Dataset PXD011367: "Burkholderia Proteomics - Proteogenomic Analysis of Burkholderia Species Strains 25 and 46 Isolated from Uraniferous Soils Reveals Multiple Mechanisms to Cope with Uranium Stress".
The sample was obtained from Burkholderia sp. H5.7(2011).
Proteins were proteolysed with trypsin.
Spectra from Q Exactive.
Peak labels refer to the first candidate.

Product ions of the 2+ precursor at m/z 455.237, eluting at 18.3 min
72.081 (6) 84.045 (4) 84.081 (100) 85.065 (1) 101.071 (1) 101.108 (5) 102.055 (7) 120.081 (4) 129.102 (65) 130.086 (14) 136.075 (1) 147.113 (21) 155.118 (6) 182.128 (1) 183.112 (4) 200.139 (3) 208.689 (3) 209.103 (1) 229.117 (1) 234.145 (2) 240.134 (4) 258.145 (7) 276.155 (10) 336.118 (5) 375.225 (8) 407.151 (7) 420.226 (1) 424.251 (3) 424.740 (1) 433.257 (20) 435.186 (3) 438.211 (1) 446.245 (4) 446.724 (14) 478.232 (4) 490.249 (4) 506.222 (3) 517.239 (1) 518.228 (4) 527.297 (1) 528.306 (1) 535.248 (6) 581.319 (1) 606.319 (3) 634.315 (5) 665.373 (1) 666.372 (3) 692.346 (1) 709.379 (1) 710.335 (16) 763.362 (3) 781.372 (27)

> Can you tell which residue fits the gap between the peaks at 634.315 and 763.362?
Peak-to-peak difference 129.047; matches glutamate (E), residue mass 129.043.

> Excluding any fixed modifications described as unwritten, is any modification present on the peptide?
No, none to report.

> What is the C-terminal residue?
K, lysine.

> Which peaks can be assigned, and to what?
147.113 y(1), 276.155 y(2), 375.225 y(3), 490.249 y(4), 710.335 y(6), 781.372 y(7), 200.139 b(2), 420.226 b(4), 535.248 b(5), 634.315 b(6), 763.362 b(7), 129.102 y(1)-H2O, 130.086 y(1)-NH3, 258.145 y(2)-H2O, 182.128 b(2)-H2O, 183.112 b(2)-NH3, 240.134 b(3)-NH3, 517.239 b(5)-H2O, 518.228 b(5)-NH3, 101.108 a(1), 446.724 precursor-NH3++, 336.118 internal-GYD, 435.186 internal-GYDV, 72.081 imm(V), 84.045 imm(E-H2O), 84.081 imm(K-NH3), 102.055 imm(E), 136.075 imm(Y)

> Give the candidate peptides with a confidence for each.
KAGYDVEK
Confidence in the match: confident

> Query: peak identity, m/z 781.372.
m/z 781.372 represents y(7), namely the last 7 residues (AGYDVEK), charge 1+.

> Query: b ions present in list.
b2, b4, b5, b6 and b7.

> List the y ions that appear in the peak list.
y1, y2, y3, y4, y6 and y7.

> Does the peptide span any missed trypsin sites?
1 in total, after K1.